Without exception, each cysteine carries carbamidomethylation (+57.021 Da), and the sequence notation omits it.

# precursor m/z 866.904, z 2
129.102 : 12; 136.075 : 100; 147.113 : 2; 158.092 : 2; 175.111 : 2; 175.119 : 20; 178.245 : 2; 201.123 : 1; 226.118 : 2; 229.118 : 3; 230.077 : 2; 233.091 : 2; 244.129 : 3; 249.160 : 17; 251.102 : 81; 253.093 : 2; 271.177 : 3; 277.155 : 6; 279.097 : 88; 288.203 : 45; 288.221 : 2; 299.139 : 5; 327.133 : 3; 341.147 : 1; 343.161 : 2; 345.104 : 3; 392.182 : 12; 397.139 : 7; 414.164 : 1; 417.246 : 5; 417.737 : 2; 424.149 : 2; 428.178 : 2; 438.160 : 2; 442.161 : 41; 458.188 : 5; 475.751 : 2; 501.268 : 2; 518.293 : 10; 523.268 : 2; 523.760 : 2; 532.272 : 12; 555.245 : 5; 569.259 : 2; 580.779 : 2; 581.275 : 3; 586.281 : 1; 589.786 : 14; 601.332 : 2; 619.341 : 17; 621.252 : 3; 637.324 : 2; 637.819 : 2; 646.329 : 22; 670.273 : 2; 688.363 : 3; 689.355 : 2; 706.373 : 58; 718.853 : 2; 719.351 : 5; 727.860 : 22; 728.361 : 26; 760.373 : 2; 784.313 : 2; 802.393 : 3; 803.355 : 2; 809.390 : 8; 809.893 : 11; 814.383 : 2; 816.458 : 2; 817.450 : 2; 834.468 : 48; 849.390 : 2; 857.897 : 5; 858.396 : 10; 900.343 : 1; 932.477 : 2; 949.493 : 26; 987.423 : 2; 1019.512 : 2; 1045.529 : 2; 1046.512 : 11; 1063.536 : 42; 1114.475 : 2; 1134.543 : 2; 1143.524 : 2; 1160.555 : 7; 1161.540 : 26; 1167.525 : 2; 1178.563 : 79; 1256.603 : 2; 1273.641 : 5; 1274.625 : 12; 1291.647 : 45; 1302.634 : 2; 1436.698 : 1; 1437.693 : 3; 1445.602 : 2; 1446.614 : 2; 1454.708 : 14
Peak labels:
| m/z | ion |
|---|---|
| 136.075 | imm(Y) |
| 158.092 | y1-NH3 |
| 175.119 | y1 |
| 201.123 | internal-LD-CO |
| 229.118 | internal-LD |
| 230.077 | internal-DN |
| 244.129 | internal-DK |
| 249.160 | internal-YL-CO |
| 251.102 | a2 |
| 271.177 | y2-NH3 |
| 277.155 | internal-YL |
| 279.097 | b2 |
| 288.203 | y2 |
| 299.139 | internal-YY-CO |
| 327.133 | internal-YY |
| 343.161 | internal-LDN |
| 345.104 | internal-DND |
| 392.182 | internal-YLD |
| 414.164 | a3 |
| 417.246 | y3 |
| 417.737 | y7++ |
| 424.149 | b3-H2O |
| 442.161 | b3 |
| 458.188 | internal-LDND |
| 501.268 | y4-NH3 |
| 518.293 | y4 |
| 523.268 | y9-H2O++ |
| 523.760 | y9-NH3++ |
| 532.272 | y9++ |
| 555.245 | b4 |
| 580.779 | y10-H2O++ |
| 581.275 | y10-NH3++ |
| 589.786 | y10++ |
| 601.332 | y5-H2O |
| 619.341 | y5 |
| 637.324 | y11-H2O++ |
| 637.819 | y11-NH3++ |
| 646.329 | y11++ |
| 670.273 | b5 |
| 688.363 | y6-H2O |
| 706.373 | y6 |
| 718.853 | y12-H2O++ |
| 719.351 | y12-NH3++ |
| 727.860 | y12++ |
| 728.361 | y12++ iso1 |
| 784.313 | b6 |
| 809.390 | y13++ |
| 809.893 | y13++ iso1 |
| 816.458 | y7-H2O |
| 834.468 | y7 |
| 857.897 | precursor-H2O++ |
| 858.396 | precursor-NH3++ |
| 949.493 | y8 |
| 1045.529 | y9-H2O |
| 1046.512 | y9-NH3 |
| 1063.536 | y9 |
| 1114.475 | b9 |
| 1160.555 | y10-H2O |
| 1161.540 | y10-NH3 |
| 1178.563 | y10 |
| 1273.641 | y11-H2O |
| 1274.625 | y11-NH3 |
| 1291.647 | y11 |
| 1436.698 | y12-H2O |
| 1437.693 | y12-NH3 |
| 1445.602 | b12 |
| 1446.614 | b12 iso1 |
| 1454.708 | y12 |
Assignment: DYYLDNDKSTTEIR - 99%
Modified residues: none
Formula: C74H113N19O29
Share of listed intensity explained: 93%
Backbone bonds with an ion: 13 of 13
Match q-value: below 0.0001
Neutral mass: 1731.793 Da
Order taken from the database: none

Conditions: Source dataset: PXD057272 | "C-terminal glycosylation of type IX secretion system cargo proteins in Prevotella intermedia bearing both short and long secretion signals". The material is from Prevotella intermedia ATCC 25611 = DSM 20706. Conditions of this sample: strain: ATCC 25611; medium: brain-heart infusion and tryptic soy broth with hemin, vitamin K and cysteine; time: 24 h growth. Peptides were produced with trypsin as the protease. Acquisition was done on Orbitrap Fusion Lumos.